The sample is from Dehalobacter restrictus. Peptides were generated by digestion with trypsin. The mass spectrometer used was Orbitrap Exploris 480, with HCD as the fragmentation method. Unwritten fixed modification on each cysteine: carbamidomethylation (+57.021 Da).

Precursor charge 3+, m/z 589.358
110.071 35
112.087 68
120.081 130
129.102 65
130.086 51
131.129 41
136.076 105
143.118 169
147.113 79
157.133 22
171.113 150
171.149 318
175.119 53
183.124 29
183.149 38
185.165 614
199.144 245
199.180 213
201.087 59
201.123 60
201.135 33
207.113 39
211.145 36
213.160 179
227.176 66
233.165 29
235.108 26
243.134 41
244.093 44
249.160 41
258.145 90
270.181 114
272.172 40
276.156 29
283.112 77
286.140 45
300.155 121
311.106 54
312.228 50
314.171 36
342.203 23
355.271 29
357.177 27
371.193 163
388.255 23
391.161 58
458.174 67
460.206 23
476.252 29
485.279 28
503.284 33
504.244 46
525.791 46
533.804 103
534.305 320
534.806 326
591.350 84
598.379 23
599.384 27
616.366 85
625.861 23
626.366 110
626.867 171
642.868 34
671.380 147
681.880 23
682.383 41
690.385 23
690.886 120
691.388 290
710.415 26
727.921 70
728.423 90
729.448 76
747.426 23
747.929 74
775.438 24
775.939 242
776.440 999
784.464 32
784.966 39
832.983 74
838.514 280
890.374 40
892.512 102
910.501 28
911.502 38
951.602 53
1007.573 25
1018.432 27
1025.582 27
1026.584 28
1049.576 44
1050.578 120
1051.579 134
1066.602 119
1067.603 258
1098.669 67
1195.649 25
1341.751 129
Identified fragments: y1+ +K 147.113 | y2+ +E 276.156 | y7+ 838.514 | y8+ +I 951.602 | y9+ +F 1098.669 | y11++ +GE 642.868 | y12+ +G 1341.751 | y12++ 671.380 | y13++ +I 727.921 | y14++ +L 784.464 | b2+ +VV 199.144 | b3+ +L 312.228 | b11++ 591.350 | y1-H2O+ 129.102 | y1-NH3+ 130.086 | y2-H2O+ 258.145 | a2+ 171.149 | int. GGE 244.093 | int. LVE 342.203 | int. IGGE 357.177 | int. GGEF 391.161 | imm(R-NH3) 112.087 | imm(F) 120.081 | y13++ 13C 728.423 | y14++ 13C 784.966
Proposed sequence: VVLIGGEFIPRPLVEK (prob. 0.99)
Modifications: none
Formula: C84H140N20O21
Monoisotopic mass: 1765.0502 Da
Explained intensity: 24%
Bond coverage: 10 of 15
Source protein: 2-succinylbenzoate--CoA ligase (menE, A0A857DJW6)
Residues: 265-280
Residues whose order the peaks leave open: G6-E7, P10-R11, P12-V14